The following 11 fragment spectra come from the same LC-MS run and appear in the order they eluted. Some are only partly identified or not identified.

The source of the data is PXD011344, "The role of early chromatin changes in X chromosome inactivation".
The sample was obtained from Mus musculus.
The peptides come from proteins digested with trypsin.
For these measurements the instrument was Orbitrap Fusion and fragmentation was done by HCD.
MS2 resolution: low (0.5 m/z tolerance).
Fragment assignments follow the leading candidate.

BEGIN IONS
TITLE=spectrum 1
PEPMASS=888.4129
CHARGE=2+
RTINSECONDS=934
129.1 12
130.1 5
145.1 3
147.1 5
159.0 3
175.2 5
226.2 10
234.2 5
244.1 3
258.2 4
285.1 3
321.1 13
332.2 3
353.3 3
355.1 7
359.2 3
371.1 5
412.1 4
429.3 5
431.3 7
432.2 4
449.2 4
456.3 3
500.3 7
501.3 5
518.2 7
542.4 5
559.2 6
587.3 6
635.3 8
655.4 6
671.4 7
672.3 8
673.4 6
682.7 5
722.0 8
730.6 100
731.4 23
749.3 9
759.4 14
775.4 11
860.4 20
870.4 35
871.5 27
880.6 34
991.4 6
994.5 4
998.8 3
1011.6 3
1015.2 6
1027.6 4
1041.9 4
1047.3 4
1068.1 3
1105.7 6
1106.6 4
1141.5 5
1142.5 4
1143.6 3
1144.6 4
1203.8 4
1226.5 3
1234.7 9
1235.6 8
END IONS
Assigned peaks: y1-H2O = 129.1 | b2 = 145.1 | y1 = 147.1 | immonium W = 159.0 | y2 = 234.2 | y3 = 321.1 | y4-H2O = 431.3 | y4 = 449.2 | b6 = 542.4 | y5 = 635.3 | b7 = 671.4 | y12++ = 730.6 | y6 = 749.3 | y7-H2O = 860.4 | a9 = 870.4 | y8 = 991.4 | b10 = 1027.6 | y9 = 1105.7 | y9 isotope = 1106.6 | b11 = 1141.5 | b11 isotope = 1142.5 | y10 = 1234.7 | y10 isotope = 1235.6
Call: SGGDPKENIENWQSSK (very high, 99%)

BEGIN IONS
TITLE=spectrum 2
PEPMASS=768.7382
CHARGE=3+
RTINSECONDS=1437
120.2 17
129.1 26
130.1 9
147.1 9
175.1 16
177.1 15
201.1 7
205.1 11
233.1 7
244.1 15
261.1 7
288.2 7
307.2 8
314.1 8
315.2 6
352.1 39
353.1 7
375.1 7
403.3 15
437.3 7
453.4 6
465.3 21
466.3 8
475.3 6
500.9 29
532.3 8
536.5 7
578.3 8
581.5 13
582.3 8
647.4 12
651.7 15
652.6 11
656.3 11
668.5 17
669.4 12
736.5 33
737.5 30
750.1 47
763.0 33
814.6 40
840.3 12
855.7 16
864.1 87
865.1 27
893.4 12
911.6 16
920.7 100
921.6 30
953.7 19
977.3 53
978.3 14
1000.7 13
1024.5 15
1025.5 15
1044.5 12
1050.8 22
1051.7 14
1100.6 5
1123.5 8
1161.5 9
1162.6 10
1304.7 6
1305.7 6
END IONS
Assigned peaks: immonium F = 120.2 | y1-H2O = 129.1 | y1 = 147.1 | a2 = 177.1 | y2-NH3 = 201.1 | b2 = 205.1 | b4++ = 233.1 | b3 = 352.1 | b3 isotope = 353.1 | y4 = 403.3 | a4 = 437.3 | b4 = 465.3 | b4 isotope = 466.3 | y5 = 532.3 | b5 = 578.3 | y14++ or b14++ = 750.1 | prec-H2O+++ = 763.0 | y15++ = 814.6 | y16++ = 864.1 | y17-H2O++ = 911.6 | y17++ = 920.7 | y18++ = 977.3 | y9 = 1000.7 | b19++ = 1044.5 | y19++ = 1050.8 | b12 = 1304.7 | b12 isotope = 1305.7
Call: GFFLLVEGGRIDHGHHEGKAK (very high, 99%)

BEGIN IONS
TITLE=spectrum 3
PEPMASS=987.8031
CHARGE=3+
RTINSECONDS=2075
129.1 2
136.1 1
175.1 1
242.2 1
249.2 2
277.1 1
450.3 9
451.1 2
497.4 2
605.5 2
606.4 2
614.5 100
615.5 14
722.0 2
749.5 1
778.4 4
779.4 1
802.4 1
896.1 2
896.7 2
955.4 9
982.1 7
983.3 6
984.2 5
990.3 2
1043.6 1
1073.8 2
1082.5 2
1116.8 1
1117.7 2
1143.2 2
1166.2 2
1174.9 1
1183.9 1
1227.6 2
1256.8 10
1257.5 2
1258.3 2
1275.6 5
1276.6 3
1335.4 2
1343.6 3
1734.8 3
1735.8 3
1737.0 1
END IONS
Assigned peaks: immonium Y = 136.1 | y4 = 450.3 | y11++ = 614.5 | prec-H2O+++ = 982.1 | y21++ = 1082.5 | b25++ = 1256.8 | b18 = 1734.8 | b18 isotope = 1735.8
Call: LYSSGSCTPPGLVGGSRDPPRQPSDMGSR (high, 90%)

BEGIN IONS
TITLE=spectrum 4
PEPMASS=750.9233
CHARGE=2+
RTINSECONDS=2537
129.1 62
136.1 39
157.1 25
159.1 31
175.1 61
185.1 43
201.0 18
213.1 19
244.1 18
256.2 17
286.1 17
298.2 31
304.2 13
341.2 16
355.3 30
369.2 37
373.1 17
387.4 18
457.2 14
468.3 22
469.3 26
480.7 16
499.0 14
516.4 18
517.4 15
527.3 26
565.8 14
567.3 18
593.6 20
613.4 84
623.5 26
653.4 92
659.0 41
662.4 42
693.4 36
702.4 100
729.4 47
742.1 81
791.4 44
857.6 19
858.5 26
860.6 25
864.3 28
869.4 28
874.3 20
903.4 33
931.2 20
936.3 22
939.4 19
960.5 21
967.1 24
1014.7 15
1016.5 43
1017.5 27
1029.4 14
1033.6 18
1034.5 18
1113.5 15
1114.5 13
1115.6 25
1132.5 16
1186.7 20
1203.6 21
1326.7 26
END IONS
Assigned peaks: y1-H2O or a2 = 157.1 | y1 = 175.1 | b2 = 185.1 | y2-H2O = 286.1 | b3 = 298.2 | y2 = 304.2 | a4 = 341.2 | b4 = 369.2 | y6-H2O++ = 387.4 | b5 = 468.3 | y11++ = 659.0 | y5 = 662.4 | prec-H2O++ = 742.1 | y6 = 791.4 | y7-NH3 = 903.4 | y8-NH3 = 1016.5 | y8-NH3 isotope = 1017.5 | y8 = 1033.6 | y9 = 1132.5 | y10 = 1203.6 | b12 = 1326.7
Call: IAIAVLEETTRER (very high, 99%)

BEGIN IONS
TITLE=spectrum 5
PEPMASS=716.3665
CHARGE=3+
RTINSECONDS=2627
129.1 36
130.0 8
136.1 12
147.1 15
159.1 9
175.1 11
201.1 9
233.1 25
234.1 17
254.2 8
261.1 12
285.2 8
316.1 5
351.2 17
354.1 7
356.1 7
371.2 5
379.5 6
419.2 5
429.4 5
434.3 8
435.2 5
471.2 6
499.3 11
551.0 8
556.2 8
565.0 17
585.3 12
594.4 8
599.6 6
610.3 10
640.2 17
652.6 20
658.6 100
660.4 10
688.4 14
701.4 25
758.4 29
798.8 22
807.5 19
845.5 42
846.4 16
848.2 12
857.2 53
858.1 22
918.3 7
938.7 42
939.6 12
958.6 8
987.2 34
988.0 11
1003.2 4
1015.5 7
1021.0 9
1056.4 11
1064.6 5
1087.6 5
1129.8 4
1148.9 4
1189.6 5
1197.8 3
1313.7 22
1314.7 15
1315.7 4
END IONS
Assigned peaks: y1-H2O = 129.1 | immonium Y = 136.1 | y1 = 147.1 | b2 = 175.1 | y2 = 234.1 | b3-H2O = 254.2 | y7++ = 351.2 | y4 = 434.3 | y19+++ = 658.6 | b7-H2O = 688.4 | y7 = 701.4 | y8 = 758.4 | y9 = 845.5 | y9 isotope = 846.4 | y17++ = 857.2 | y18++ = 938.7 | y10 = 958.6 | y19++ = 987.2 | y11 = 1087.6 | b11 = 1189.6 | y13 = 1313.7 | y13 isotope = 1314.7
Call: SSPYGTLKPEEISGPGLAESK (very high, 99%)

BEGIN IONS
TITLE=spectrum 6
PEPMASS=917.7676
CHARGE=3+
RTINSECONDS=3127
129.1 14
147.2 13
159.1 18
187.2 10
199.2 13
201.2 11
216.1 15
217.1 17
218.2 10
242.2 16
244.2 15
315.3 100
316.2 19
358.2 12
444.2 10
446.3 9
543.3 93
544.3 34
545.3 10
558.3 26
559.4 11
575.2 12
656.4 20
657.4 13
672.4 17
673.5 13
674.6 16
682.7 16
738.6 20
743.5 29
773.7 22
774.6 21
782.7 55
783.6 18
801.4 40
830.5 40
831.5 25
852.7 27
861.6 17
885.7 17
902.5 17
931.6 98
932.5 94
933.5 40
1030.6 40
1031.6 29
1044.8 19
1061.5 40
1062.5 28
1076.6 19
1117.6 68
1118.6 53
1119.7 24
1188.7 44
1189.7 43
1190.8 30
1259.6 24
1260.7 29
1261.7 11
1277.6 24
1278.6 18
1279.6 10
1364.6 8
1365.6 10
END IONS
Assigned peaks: y1-H2O = 129.1 | y1 = 147.2 | y2-NH3 = 201.2 | a2 = 216.1 | y2 = 218.2 | b2 = 244.2 | y3 = 315.3 | b3 = 358.2 | y4 = 446.3 | y5 = 543.3 | y5 isotope = 544.3 | b5 = 558.3 | b5 isotope = 559.4 | y6 = 656.4 | b6 = 672.4 | y7 = 743.5 | b14++ = 782.7 | b7 = 801.4 | y8 = 830.5 | y8 isotope = 831.5 | b16++ = 861.6 | y9 = 931.6 | y10 = 1030.6 | y10 isotope = 1031.6 | b9 = 1061.5 | b9 isotope = 1062.5 | y11 = 1117.6 | y11 isotope = 1118.6 | y12 = 1188.7 | y13 or b11-H2O = 1259.6 | b11-NH3 = 1260.7 | b11-NH3 isotope = 1261.7 | b11 = 1277.6 | b11 isotope = 1278.6 | b12 = 1364.6
Call: SRNSINEMESESQAASVTSSLPMPAK (very high, 99%)

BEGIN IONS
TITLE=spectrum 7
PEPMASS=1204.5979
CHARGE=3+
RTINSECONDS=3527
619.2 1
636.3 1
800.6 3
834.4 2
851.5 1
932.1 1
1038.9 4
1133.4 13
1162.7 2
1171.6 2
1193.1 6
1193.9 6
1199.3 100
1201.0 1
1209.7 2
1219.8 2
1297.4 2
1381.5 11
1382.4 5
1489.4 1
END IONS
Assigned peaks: b5 = 636.3 | y14++ = 800.6 | b7 = 851.5 | y29+++ = 1038.9 | y31+++ = 1133.4 | b22-H2O++ = 1193.1 | y11 = 1209.7 | y26++ = 1381.5
Call: QSPWHSQPAGVYASSSVQDFSRPPPQLLSTSNR (low, 60%)

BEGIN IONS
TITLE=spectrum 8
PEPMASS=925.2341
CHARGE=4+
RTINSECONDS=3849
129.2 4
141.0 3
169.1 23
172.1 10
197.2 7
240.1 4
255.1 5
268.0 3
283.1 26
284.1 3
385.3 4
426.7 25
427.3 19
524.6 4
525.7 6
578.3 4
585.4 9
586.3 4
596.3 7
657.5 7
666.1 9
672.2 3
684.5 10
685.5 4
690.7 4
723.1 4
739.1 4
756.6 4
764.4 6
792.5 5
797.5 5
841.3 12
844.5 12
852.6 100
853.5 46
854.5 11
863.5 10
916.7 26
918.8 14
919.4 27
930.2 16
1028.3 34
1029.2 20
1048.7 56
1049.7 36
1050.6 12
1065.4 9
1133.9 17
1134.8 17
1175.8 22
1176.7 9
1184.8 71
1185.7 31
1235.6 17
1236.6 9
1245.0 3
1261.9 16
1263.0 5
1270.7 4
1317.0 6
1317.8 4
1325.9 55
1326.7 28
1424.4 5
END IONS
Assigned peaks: y2-NH3 = 255.1 | y3 = 385.3 | y8++ = 426.7 | b6 = 578.3 | y5 = 585.4 | y5 isotope = 586.3 | y13++ or y19+++ = 666.1 | y6 = 684.5 | y6 isotope = 685.5 | b21+++ = 756.6 | b8 = 764.4 | y8 = 852.6 | y8 isotope = 853.5 | b9 = 863.5 | b26+++ = 916.7 | b17++ = 930.2 | b19++ = 1028.3 | y10 = 1048.7 | y10 isotope = 1049.7 | b21++ = 1133.9 | b22++ = 1184.8 | b12 = 1235.6 | b12 isotope = 1236.6 | b24++ = 1261.9 | b25++ = 1325.9
Call: KSSTSSGEVQEDPQELRPVPDTPGQPVPAVSLLPR (high, 90%)

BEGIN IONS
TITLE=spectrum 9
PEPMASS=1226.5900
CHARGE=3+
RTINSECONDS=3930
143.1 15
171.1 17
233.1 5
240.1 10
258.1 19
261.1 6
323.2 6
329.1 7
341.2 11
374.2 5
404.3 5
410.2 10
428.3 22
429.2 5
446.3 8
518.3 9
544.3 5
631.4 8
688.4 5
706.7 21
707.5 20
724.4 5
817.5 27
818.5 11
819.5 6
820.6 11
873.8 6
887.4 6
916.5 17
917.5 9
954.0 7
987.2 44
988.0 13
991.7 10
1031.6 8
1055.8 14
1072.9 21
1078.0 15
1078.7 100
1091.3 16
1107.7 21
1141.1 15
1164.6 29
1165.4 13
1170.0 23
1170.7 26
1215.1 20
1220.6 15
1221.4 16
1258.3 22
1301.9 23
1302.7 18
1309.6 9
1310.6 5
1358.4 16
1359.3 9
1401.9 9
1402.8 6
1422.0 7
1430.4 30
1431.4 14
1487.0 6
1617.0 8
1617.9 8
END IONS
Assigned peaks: a2 = 143.1 | b2 = 171.1 | b3-H2O = 240.1 | b3 = 258.1 | b4-H2O = 341.2 | y4 = 404.3 | b5-H2O = 428.3 | b5-H2O isotope = 429.2 | b5 = 446.3 | y5 = 518.3 | b7-H2O = 688.4 | y8 = 817.5 | y8 isotope = 818.5 | y9 = 916.5 | y9 isotope = 917.5 | y28+++ = 954.0 | y19++ = 987.2 | y29+++ = 991.7 | y10 = 1031.6 | y20++ = 1055.8 | y21++ = 1091.3 | y33+++ = 1141.1 | y34+++ = 1170.0 | prec-H2O+++ = 1220.6 | y24++ = 1258.3 | y25++ = 1301.9 | y12 = 1309.6 | y12 isotope = 1310.6 | y26++ = 1358.4 | y27++ = 1401.9 | y28++ = 1430.4 | y29++ = 1487.0 | y31++ = 1617.0
Call: AVSTSPYLGSLSNGYAHPSGTALHYDDVPCVNGSLK (very high, 99%)

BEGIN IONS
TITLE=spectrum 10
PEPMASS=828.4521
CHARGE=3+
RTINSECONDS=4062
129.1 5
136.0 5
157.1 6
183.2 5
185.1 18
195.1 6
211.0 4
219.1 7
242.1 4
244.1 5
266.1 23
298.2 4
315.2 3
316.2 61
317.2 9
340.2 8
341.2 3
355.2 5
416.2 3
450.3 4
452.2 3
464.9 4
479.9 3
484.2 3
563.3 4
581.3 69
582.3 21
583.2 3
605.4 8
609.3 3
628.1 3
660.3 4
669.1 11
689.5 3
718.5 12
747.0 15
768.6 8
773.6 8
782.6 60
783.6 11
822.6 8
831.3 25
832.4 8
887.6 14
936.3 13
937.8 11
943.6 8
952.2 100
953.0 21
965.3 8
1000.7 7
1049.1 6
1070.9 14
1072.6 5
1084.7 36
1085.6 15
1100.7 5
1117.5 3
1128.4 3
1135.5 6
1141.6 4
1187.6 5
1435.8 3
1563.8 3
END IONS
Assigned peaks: y2 = 219.1 | b5-H2O++ = 266.1 | y3-H2O = 298.2 | y3 = 316.2 | b8++ = 416.2 | b4 = 452.2 | b9++ = 464.9 | y5 = 484.2 | y6-H2O = 563.3 | y6 = 581.3 | y6 isotope = 582.3 | b13++ = 669.1 | b14++ = 718.5 | b15++ = 747.0 | b16-H2O++ = 773.6 | b16++ = 782.6 | b8 or b17++ = 831.3 | b18++ = 887.6 | b19++ = 952.2 | b20++ = 1000.7 | b21++ = 1049.1 | b22++ = 1084.7 | b14 = 1435.8 | b16 = 1563.8
Call: HSARPGPQPPPTLVGAPLEPPAPSL (very high, 99%)

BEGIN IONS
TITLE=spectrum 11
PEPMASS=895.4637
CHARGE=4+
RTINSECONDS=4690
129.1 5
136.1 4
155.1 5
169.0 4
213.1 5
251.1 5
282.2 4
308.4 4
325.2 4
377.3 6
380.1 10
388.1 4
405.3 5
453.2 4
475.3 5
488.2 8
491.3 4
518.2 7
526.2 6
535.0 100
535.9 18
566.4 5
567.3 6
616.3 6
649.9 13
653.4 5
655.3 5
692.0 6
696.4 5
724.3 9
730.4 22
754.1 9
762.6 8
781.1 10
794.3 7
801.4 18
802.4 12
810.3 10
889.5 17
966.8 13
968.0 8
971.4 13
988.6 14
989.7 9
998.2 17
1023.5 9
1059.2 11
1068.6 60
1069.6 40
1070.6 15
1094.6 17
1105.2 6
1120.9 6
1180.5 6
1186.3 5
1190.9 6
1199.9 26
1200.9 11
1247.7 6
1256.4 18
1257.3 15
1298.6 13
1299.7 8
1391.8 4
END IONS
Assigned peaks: b2 = 169.0 | b3 = 282.2 | b4-H2O = 377.3 | y5 = 488.2 | y11++ = 535.0 | b6 = 567.3 | y6 = 616.3 | y14++ = 696.4 | y8 = 801.4 | y8 isotope = 802.4 | y10 = 971.4 | b20-H2O++ = 988.6 | y11 = 1068.6 | y11 isotope = 1069.6 | b22++ = 1094.6 | b24++ = 1199.9 | b25++ = 1256.4 | y14 = 1391.8
Call: APLLGDGPRAPFNQEGQSTGPPPLIPGLGQQGAQGR (high, 90%)